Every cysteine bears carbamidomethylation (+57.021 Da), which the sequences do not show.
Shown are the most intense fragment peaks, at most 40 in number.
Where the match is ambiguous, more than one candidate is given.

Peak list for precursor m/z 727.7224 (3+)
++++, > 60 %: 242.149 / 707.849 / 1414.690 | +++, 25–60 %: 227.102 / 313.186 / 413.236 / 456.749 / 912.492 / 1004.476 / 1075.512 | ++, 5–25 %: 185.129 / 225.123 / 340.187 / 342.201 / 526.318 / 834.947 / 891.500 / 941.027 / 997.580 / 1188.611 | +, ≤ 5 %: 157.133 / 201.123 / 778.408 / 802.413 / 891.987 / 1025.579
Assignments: y6 = 802.413, y8 +SD = 1004.476, y9 +A = 1075.512, y12 +PEL = 1414.690, y12++ = 707.849, b2 +LQ = 242.149, b3 +A = 313.186, b2-NH3 = 225.123, AL-CO internal = 157.133, AL internal = 185.129, PE internal = 227.102, IPE internal = 340.187, LLD internal = 342.201, ALLD internal = 413.236
First choice: LQALLDIPELASDFEIHTR, probability 90%
Elemental formula: C98H157N25O31 | Monoisotopic mass: 2180.1477 Da | Error: -1.1 ppm | Matched intensity: 76% | Bonds covered: 6 of 18 | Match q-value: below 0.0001 | Protein match: Antitoxin Xre (xre, Q88K58) | Position in protein: 28-46 | Neutral mass: 2180.145 Da | Order not shown by the fragments: L1-Q2, L4-I7, P8-L10, S12-D13, F14-R19

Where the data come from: Organism: Pseudomonas putida KT2440. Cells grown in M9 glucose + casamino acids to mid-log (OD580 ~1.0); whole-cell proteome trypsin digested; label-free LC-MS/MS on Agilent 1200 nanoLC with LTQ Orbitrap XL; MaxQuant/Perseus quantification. Sample details: strain: PaW85 (KT2440 isogenic); material: whole cells; genotype: wild type; medium: M9 glucose + casamino acids; time: mid-log phase. Digestion protease: trypsin. MS used: LTQ Orbitrap XL.